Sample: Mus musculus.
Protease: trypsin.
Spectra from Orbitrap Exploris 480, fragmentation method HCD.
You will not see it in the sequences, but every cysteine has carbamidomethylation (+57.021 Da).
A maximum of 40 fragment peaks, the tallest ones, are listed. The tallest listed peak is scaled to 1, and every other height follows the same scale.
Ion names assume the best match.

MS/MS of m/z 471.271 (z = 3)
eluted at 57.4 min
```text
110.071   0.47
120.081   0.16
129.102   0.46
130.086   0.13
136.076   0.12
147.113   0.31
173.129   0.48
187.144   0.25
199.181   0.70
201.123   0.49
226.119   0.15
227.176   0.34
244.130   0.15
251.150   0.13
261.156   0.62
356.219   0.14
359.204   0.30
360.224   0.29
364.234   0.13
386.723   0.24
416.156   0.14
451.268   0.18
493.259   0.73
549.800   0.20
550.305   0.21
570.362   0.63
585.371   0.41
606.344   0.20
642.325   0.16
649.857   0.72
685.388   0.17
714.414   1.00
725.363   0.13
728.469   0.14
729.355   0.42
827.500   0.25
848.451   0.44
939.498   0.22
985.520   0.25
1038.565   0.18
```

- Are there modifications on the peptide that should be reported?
  Negative.

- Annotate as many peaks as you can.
  110.071 immonium H
129.102 y1-H2O
130.086 y1-NH3
136.076 immonium Y
147.113 y1
173.129 a2
199.181 int. LL-CO
201.123 b2
227.176 int. LL
244.130 y2-NH3
251.150 int. LH
261.156 y2
360.224 y3
364.234 int. LLH
416.156 int. HYD
451.268 int. SLLH
493.259 y8^2
549.800 y9^2
550.305 y9^2+i
570.362 y5
606.344 y10^2
649.857 y11^2
685.388 y6
848.451 y7
939.498 b8
985.520 y8

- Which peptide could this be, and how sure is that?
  {"LSLLHYDPIVNK": 0.99}

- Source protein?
  Large ribosomal subunit protein bL33m (Mrpl33, Q9CQP0), residues 41 to 52 (not unique: other genes encoding it, 1).

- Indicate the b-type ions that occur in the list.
  b2 and b8.